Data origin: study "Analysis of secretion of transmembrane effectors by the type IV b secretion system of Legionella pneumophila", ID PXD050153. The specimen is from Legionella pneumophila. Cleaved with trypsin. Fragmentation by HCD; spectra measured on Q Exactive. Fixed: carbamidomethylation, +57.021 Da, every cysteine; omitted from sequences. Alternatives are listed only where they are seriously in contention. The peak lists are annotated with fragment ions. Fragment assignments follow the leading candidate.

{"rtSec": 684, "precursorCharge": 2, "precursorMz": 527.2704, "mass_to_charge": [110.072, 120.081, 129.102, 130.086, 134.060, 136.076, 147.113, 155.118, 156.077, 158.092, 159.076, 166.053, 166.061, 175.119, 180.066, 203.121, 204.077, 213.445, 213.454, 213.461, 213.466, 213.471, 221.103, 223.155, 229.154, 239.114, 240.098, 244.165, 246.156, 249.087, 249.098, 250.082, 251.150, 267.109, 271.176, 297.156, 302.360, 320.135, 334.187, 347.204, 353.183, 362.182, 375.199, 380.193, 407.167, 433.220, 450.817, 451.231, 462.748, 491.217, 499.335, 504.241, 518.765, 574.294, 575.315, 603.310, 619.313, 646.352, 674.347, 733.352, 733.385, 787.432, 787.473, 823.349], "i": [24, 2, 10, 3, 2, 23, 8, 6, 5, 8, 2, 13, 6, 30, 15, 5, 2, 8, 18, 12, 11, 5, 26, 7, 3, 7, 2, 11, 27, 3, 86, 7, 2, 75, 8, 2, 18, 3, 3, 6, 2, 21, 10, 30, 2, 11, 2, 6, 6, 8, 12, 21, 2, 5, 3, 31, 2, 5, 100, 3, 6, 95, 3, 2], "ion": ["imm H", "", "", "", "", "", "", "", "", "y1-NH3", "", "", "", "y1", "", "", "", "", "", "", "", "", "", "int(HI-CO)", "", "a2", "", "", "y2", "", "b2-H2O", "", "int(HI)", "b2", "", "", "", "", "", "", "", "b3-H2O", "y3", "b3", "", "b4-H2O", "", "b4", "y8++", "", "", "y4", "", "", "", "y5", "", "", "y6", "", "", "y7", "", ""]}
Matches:
  EHIAVEEAR [firm]
Formula: C44H72N14O16; Theoretical neutral mass: 1052.5251 Da; Precursor error: +1.1 ppm; Backbone bonds with an ion: 8 of 8; Protein's organism: Legionella pneumophila; Peptide ends: one end was not made by the enzyme